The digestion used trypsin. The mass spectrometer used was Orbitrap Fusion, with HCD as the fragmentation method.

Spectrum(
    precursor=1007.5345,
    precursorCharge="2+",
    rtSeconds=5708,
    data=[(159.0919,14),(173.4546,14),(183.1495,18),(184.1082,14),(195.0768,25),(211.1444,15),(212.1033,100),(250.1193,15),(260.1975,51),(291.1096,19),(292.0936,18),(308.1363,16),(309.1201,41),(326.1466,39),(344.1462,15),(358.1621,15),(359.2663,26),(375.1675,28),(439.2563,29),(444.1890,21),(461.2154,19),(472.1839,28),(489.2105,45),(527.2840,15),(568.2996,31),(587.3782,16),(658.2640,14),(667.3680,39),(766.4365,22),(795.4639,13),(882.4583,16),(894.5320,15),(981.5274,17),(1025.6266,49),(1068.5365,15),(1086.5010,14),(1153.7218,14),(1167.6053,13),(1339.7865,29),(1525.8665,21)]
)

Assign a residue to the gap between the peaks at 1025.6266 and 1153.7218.
With a residue mass of 128.0950, lysine (K) matches the gap of 128.0952.

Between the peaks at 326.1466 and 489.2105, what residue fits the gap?
Peak-to-peak difference 163.0639; matches tyrosine (Y), residue mass 163.0633.

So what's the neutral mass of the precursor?
2013.054 Da, the result of (m/z minus 1.00728) times 2.

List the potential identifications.
NPNYWGEKPILDEVVIK
Confidence: confident

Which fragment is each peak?
159.0919 is Imm-W; 183.1495 is int(PI-CO); 184.1082 is a2; 195.0768 is b2-NH3; 211.1444 is int(PI); 212.1033 is b2; 260.1975 is y2; 308.1363 is b3-H2O; 309.1201 is b3-NH3; 326.1466 is b3; 344.1462 is int(DEV); 358.1621 is int(LDE); 359.2663 is y3; 375.1675 is int(PNY); 439.2563 is int(PILD); 461.2154 is a4; 472.1839 is b4-NH3; 489.2105 is b4; 568.2996 is int(PILDE); 587.3782 is y5; 658.2640 is b5-NH3; 667.3680 is int(PILDEV); 1025.6266 is y9; 1086.5010 is b9; 1153.7218 is y10; 1339.7865 is y12; 1525.8665 is y13